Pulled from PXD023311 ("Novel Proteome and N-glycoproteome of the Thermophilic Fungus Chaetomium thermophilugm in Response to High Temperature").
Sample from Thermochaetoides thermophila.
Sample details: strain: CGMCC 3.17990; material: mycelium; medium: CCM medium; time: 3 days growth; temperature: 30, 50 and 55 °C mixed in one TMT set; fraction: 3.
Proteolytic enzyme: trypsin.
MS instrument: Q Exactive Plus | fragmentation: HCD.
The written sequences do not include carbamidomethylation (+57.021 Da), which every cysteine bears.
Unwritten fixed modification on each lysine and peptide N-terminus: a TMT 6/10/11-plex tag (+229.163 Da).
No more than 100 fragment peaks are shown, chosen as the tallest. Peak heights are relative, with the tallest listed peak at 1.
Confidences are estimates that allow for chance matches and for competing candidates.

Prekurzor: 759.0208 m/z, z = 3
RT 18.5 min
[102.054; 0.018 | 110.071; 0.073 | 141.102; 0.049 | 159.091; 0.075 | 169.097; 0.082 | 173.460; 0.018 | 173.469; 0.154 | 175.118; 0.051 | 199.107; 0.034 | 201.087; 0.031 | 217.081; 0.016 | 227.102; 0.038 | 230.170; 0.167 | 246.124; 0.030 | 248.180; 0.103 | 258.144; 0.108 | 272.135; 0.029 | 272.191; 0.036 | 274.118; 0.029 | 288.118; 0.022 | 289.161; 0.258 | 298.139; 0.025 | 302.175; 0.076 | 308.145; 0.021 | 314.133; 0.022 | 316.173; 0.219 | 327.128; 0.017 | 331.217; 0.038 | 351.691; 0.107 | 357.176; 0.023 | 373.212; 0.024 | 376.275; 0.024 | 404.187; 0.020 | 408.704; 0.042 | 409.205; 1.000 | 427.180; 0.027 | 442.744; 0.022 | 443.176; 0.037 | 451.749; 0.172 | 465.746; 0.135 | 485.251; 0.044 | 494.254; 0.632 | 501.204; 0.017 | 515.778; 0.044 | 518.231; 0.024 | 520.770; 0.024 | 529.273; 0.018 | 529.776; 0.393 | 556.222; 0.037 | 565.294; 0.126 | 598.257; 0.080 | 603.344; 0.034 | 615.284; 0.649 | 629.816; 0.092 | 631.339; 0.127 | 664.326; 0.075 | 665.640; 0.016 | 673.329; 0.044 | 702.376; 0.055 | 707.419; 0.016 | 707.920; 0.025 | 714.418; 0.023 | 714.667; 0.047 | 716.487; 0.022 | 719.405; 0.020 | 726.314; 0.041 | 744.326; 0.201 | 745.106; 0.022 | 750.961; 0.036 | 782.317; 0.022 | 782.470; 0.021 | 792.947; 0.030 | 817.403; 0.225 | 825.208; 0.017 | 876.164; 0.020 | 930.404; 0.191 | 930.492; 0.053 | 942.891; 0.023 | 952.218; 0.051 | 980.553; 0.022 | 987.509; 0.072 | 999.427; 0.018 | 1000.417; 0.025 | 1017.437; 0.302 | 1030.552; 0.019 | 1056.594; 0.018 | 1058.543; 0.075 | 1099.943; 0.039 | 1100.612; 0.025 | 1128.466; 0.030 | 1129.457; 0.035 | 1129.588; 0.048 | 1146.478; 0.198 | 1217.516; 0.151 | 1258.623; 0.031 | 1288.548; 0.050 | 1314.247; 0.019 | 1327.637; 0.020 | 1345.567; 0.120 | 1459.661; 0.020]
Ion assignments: y1+ +R = 175.118, y2+ +N = 289.161, y3+ +D = 404.187, y4+ +N = 518.231, y5+ +P = 615.284, y5++ = 308.145, y6+ +E = 744.326, y7+ +W = 930.404, y8+ +S = 1017.437, y9+ +E = 1146.478, y10+ +A = 1217.516, y11+ +A = 1288.548, y12+ +G = 1345.567, b1+ +T = 331.217, b3+ +YH = 631.339, b3++ = 316.173, b4+ +A = 702.376, b4++ = 351.691, b5+ +D = 817.403, b5++ = 409.205, b6+ +I = 930.492, b6++ = 465.746, b7+ +G = 987.509, b7++ = 494.254, b8+ +A = 1058.543, b8++ = 529.776, b9+ +A = 1129.588, b9++ = 565.294, b10+ +E = 1258.623, b10++ = 629.816, b11++ +S = 673.329, y2-NH3+ = 272.135, y4-NH3+ = 501.204, y5-NH3+ = 598.257, y6-H2O+ = 726.314, y8-H2O+ = 999.427, y8-NH3+ = 1000.417, y9-H2O+ = 1128.466, y9-NH3+ = 1129.457, b7-H2O++ = 485.251, b8-H2O++ = 520.770, b11-H2O+ = 1327.637, b11-H2O++ = 664.326, a3+ = 603.344, a8+ = 1030.552, internal EP-CO = 199.107, internal AE = 201.087, internal ES = 217.081, internal EP = 227.102, internal SW-CO = 246.124, internal SW = 274.118, internal AES = 288.118, internal PND = 327.128, internal ADIG = 357.176, Imm-E = 102.054, Imm-H = 110.071, Imm-W = 159.091, whole tag = 230.170
Call: TYHADIGAAESWEPNDNR
ID confidence: very strong
Elemental formula: C95[13C]4H144N27[15N]O34
Calculated mass: 2274.0504 Da
Precursor mass error: -4.3 ppm
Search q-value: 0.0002
Organism: Chaetomium thermophilum
Neutral mass: 2274.041 Da
Order not fixed by the main ion series: Y2-H3